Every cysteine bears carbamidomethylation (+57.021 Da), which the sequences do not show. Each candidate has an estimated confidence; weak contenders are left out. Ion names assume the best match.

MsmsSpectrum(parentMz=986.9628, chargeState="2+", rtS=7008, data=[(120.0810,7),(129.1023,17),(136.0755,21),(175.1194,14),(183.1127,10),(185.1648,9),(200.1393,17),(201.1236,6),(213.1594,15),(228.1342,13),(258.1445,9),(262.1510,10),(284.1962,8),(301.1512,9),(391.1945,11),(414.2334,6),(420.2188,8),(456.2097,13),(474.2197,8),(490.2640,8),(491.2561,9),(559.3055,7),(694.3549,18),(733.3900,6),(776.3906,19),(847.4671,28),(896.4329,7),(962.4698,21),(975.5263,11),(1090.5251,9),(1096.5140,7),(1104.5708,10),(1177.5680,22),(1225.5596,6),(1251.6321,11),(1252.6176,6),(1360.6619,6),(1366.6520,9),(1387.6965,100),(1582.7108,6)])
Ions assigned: [(120.0810, "imm. F"), (136.0755, "imm. Y"), (175.1194, "y1"), (200.1393, "a2"), (228.1342, "b2"), (262.1510, "y2"), (391.1945, "b3"), (490.2640, "y4"), (733.3900, "y6-NH3"), (847.4671, "y7"), (975.5263, "y8"), (1104.5708, "y9"), (1251.6321, "y10"), (1366.6520, "y11")]
Interpretation: QVYSEDFEQPFLVESR
Match confidence: near certain
Bonds covered: 10 of 15
Source protein: Cullin family profile domain-containing protein (DPMN_136674, A0A9D4G178)
Residues: 195-210
Precursor neutral mass: 1971.911 Da
Order taken from the database: Q1-V2, S4-E5, P10-L12, V13-E14

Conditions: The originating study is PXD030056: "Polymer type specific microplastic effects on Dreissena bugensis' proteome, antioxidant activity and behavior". Taxonomy: Dreissena rostriformis bugensis. Experimental condition: material: digestive gland. Digested with trypsin. Instrument used: Q Exactive HF-X.